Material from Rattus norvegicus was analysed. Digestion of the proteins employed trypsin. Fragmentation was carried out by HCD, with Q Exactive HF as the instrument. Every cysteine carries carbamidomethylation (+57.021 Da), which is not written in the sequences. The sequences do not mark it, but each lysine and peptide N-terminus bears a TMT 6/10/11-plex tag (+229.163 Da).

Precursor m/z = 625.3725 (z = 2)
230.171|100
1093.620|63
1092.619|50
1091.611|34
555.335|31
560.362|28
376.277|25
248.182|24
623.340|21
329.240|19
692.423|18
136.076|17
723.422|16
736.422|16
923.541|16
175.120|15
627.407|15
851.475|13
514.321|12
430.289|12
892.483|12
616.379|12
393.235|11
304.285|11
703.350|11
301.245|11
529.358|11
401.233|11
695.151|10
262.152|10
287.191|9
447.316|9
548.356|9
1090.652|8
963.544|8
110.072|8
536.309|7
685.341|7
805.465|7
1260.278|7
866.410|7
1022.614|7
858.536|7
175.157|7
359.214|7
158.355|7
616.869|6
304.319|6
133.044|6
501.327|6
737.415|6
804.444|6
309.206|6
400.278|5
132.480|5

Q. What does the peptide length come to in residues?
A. Residue count: 7.

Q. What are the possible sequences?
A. GNILSCK (0.99)

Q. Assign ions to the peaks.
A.
  133.044 immonium C(cam)
  230.171 cleaved tag
  287.191 b1
  376.277 y1
  401.233 b2
  514.321 b3
  536.309 y2
  616.869 precursor-NH3++
  623.340 y3
  627.407 b4
  736.422 y4
  963.544 y6

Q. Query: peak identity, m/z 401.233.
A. m/z: 401.233 | Ion: b2 | Description: the first 2 residues (GN), charge 1+

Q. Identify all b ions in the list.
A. b1, b2, b3 and b4.

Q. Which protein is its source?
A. Polyadenylate-binding protein 1 (Pabpc1, Q9EPH8), residues 123 to 129 (other genes whose proteins hold it: 6).

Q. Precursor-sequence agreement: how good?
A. The deviation from the calculated m/z of 625.3706 is +3.1 ppm.